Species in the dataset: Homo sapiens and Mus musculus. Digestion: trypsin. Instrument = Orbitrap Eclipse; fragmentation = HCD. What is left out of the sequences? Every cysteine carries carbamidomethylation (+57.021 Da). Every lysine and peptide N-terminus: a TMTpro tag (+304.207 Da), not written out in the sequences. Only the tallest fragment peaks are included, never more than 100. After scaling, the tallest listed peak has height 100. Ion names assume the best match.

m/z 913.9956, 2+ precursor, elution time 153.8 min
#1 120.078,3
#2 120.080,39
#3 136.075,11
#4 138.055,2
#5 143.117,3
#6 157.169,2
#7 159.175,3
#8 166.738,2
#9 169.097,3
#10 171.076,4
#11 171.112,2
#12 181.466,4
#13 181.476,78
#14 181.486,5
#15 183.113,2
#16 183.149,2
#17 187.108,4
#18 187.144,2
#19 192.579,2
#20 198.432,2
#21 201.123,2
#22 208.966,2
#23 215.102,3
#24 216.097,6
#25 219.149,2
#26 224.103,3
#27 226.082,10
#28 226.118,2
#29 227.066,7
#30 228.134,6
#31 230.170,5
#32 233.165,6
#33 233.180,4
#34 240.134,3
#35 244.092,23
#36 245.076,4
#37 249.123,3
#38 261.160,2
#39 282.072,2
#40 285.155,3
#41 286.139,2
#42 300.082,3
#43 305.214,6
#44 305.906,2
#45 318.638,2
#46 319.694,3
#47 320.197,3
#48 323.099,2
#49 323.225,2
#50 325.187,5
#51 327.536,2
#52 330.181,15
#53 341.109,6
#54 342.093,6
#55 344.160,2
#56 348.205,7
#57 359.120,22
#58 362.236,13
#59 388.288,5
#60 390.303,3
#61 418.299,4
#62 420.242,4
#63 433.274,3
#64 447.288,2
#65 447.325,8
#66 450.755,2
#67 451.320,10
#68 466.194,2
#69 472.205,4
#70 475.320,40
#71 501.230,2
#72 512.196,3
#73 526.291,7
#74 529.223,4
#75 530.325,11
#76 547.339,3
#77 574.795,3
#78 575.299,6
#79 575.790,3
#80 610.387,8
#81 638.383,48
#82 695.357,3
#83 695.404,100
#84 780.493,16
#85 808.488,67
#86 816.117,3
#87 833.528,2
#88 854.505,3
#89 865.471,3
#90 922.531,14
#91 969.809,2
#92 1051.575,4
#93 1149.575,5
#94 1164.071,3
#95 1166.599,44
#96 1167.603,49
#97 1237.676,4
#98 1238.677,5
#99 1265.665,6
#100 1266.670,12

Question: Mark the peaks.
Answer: 120.080 Imm-F, 136.075 Imm-Y, 143.117 int. GI-28, 169.097 int. SV-18, 171.112 int. GI, 183.113 int. LS-18, 187.108 int. SV, 201.123 int. LS, 215.102 int. DV, 216.097 int. NE-28, 226.082 int. NE-18, 227.066 int. ED-18, 228.134 int. IN, 233.165 int. FL-28, 244.092 int. NE, 245.076 int. ED, 261.160 int. FL, 285.155 int. GIN, 305.214 cleaved tag, 341.109 int. NED-18, 359.120 int. NED, 362.236 b1, 447.325 a2, 472.205 int. INED, 475.320 b2, 610.387 a3, 638.383 b3, 695.404 b4, 780.493 a5, 808.488 b5, 922.531 b6, 1051.575 b7, 1149.575 b8-17, 1166.599 b8, 1167.603 b8 isotope, 1237.676 a9, 1238.677 a9 isotope, 1265.665 b9

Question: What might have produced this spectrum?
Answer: GLYGINEDVFLSVP (prob. 0.99)